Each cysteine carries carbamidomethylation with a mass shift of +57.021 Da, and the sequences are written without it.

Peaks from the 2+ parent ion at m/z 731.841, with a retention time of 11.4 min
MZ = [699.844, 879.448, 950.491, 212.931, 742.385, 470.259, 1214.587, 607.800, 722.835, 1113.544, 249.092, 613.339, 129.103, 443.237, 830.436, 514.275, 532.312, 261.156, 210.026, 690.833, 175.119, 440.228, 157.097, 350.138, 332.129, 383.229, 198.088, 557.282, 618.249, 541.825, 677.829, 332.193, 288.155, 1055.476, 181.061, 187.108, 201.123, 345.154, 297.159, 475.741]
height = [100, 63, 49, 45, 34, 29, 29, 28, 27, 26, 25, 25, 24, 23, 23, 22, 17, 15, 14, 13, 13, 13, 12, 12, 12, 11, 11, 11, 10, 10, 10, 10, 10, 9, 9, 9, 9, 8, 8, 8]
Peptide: TM(ox)TYAHEVAGPNR (confident)
Mods: oxidation on M2
Molecular formula: C61H95N19O21S
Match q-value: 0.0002
Protein: Pyridoxal kinase (pdxka, A0A8M9QJU9)
Location: 263-275
Measured neutral mass: 1461.667 Da
Residues the ladder does not order: T1-M2, G10-N12
Annotation: {"175.119": "y1", "443.237": "y4", "514.275": "y5", "613.339": "y6", "742.385": "y7", "879.448": "y8", "440.228": "y8 2+", "950.491": "y9", "475.741": "y9 2+", "1113.544": "y10", "557.282": "y10 2+", "1214.587": "y11", "607.800": "y11 2+", "249.092": "b2", "350.138": "b3", "332.129": "b3-H2O", "699.844": "parent-CH4SO 2+", "722.835": "parent-H2O 2+"}

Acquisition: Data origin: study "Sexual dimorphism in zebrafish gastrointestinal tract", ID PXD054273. Sample from Danio rerio. Recorded for this sample: material: gastrointestinal tract. The digesting enzyme was trypsin. Instrument: Q Exactive HF; fragmentation: HCD.